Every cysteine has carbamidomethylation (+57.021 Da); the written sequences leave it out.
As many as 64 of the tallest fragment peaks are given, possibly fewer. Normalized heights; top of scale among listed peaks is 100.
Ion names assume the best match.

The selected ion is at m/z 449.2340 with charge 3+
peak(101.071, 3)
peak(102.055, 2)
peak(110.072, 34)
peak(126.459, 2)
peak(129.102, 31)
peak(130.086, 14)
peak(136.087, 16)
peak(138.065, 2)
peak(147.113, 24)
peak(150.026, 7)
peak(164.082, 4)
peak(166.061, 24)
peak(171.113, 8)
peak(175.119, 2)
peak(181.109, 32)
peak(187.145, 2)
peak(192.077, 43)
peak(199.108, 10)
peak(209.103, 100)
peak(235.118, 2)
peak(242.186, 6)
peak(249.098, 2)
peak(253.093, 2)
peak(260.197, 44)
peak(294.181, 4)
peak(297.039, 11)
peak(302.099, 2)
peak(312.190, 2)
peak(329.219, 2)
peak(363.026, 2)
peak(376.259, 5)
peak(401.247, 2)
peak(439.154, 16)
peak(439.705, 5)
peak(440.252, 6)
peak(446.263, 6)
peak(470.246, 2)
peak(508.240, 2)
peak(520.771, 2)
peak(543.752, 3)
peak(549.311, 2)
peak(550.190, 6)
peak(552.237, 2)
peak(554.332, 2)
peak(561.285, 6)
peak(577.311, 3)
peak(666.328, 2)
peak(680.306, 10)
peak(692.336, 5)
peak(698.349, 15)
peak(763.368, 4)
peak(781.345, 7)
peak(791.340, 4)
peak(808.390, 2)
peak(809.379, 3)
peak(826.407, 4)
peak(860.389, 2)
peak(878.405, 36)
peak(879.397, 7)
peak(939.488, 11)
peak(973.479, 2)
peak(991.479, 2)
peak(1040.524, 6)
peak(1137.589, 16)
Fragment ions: 209.103 b2, 260.197 y2, 110.072 imm H, 181.109 a2, 129.102 y1-H2O, 147.113 y1, 439.154 int. HDAD, 1137.589 y10, 698.349 y6, 130.086 y1-NH3, 939.488 y8, 199.108 int. PT, 171.113 int. PT-CO, 561.285 y5, 440.252 int. PTLQ, 242.186 y2-H2O, 446.263 y4, 1040.524 y9, 692.336 int. PTLQHD, 294.181 int. PTL-H2O, 826.407 y7, 809.379 y7-NH3, 101.071 imm Q, 543.752 b10++, 577.311 int. PTLQH, 808.390 y7-H2O, 470.246 y8++, 312.190 int. PTL, 253.093 int. HD, 235.118 int. HP, 302.099 int. DAD, 520.771 y9++
Matches:
1) AHPTLQHDADLK, almost certain, 99%
Mods: none
Chemical formula: C58H92N18O19
Monoisotopic mass: 1344.6786 Da
Precursor error: +1.2 ppm
Backbone bonds with an ion: 9 of 11
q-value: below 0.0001
Precursor neutral mass: 1344.680 Da
Peptide ends: one end was not made by the enzyme
Residues whose order the peaks leave open: A1-H2, A9-D10

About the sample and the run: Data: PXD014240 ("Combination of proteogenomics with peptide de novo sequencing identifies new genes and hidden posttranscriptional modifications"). Species of origin: Sordaria macrospora. Recorded for this sample: strain: R19027 (wild type); genotype: wild type; genome: PRJNA391581; material: mycelium; time: 7 days; medium: BMM liquid medium; method: trypsin digestion, pH 8. Proteins were proteolysed with trypsin.